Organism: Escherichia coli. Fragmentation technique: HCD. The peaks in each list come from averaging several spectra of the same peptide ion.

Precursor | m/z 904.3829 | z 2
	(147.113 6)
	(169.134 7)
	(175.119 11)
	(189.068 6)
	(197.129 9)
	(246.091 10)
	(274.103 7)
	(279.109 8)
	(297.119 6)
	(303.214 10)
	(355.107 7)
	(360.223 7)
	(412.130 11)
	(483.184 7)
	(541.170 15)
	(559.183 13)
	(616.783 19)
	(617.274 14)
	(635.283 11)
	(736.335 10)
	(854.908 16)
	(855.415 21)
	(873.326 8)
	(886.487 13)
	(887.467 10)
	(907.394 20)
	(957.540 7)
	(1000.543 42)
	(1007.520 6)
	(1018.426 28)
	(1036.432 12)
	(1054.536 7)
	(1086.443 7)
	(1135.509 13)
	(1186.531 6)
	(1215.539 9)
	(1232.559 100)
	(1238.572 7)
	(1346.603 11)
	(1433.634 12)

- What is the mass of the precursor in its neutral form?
  1806.751 Da, calculated as (m/z − 1.00728) × 2.

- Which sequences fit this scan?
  {"GMGESNPVT[+27.9949]GNTC[+57.0215]DNVK": 0.99}

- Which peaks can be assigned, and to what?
  147.113,y(1) +K
360.223,y(3) +NV
635.283,y(5) +C[+57.0215]D
736.335,y(6) +T
907.394,y(8) +GN
1036.432,y(9) +T[+27.9949]
1135.509,y(10) +V
1232.559,y(11) +P
616.783,y(11) 2+
1346.603,y(12) +N
1433.634,y(13) +S
189.068,b(2) +GM
246.091,b(3) +G
617.274,y(5)-H2O
1018.426,y(9)-H2O
1215.539,y(11)-NH3
559.183,b(6)-NH3
169.134,int. PV-CO
197.129,int. PV
274.103,int. GES